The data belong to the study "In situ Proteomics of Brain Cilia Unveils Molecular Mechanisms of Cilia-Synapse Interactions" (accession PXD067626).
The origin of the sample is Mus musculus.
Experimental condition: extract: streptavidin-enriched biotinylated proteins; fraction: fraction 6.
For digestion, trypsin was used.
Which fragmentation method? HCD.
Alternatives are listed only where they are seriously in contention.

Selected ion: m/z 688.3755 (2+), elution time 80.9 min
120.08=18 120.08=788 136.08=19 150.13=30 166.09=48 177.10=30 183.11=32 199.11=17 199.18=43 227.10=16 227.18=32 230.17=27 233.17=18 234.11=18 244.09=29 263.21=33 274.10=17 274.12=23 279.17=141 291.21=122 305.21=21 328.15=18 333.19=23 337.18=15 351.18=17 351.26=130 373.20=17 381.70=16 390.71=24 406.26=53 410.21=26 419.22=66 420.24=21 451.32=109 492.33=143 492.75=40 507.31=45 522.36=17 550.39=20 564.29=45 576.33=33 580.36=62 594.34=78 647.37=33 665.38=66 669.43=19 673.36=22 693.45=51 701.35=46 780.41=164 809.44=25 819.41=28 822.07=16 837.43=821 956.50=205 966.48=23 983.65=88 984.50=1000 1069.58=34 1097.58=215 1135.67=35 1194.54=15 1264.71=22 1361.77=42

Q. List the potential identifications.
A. (+304.21)-TTSADGFILF
Confidence in the match: 99%

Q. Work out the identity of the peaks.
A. 120.08 Imm-F, 166.09 y1, 199.18 int(IL-CO), 227.18 int(IL), 244.09 int(ADG), 274.10 int(SAD), 279.17 y2, 305.21 tag ion, 406.26 b1, 507.31 b2, 576.33 b3-H2O, 594.34 b3, 647.37 b4-H2O, 665.38 b4, 780.41 b5, 819.41 b6-H2O, 837.43 b6, 956.50 a7, 966.48 b7-H2O, 984.50 b7, 1069.58 a8, 1097.58 b8

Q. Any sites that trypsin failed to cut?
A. Count: 0.